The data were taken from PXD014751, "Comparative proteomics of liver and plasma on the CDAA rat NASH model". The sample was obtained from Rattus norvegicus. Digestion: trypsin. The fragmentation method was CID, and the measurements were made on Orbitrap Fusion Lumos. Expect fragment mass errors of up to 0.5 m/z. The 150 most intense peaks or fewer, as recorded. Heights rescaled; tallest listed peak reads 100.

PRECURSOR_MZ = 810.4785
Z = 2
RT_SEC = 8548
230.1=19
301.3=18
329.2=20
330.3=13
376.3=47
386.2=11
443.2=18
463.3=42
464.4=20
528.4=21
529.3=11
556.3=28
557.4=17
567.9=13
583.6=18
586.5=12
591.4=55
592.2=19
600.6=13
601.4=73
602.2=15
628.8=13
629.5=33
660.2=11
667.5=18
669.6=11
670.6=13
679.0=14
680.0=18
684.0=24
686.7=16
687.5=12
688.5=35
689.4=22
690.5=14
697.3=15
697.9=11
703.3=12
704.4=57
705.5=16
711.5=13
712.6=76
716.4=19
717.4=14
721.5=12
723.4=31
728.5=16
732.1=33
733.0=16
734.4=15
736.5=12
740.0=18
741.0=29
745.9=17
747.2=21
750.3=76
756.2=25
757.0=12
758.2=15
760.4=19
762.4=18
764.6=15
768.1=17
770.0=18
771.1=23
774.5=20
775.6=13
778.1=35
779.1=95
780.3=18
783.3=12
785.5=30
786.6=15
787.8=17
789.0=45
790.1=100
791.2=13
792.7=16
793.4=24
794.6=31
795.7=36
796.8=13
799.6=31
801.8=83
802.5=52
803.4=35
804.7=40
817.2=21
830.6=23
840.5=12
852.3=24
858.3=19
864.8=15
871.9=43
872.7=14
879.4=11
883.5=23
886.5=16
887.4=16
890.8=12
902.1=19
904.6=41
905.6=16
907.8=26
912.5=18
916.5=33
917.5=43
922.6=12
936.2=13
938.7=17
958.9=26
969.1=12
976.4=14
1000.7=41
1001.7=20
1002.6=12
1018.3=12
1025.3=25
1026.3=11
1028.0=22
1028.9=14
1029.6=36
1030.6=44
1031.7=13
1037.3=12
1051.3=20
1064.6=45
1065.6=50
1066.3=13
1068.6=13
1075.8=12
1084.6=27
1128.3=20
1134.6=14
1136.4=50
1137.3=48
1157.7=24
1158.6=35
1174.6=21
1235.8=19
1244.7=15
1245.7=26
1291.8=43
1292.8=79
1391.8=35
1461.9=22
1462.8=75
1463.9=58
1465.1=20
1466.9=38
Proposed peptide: [+229.1629]-VGGIC[+57.0215]TVIQSK[+229.1629] (confidence 0.99)
Calculated mass: 1618.9482 Da; Share of listed intensity explained: 20%; Bond coverage: 9 of 10; Order not fixed by the main ion series: T6-V7
Assignments:
mz,ion
301.3,a1
329.2,b1
376.3,y1
386.2,b2
443.2,b3
463.3,y2
528.4,a4
556.3,b4
591.4,y3
592.2,y3 isotope
704.4,y4
705.5,y4 isotope
716.4,b5
785.5,y5-H2O
786.6,y5-H2O isotope
801.8,prec-H2O²⁺
904.6,y6
905.6,y6 isotope
916.5,b7
1029.6,b8
1064.6,y7
1157.7,b9
1244.7,b10
1291.8,y10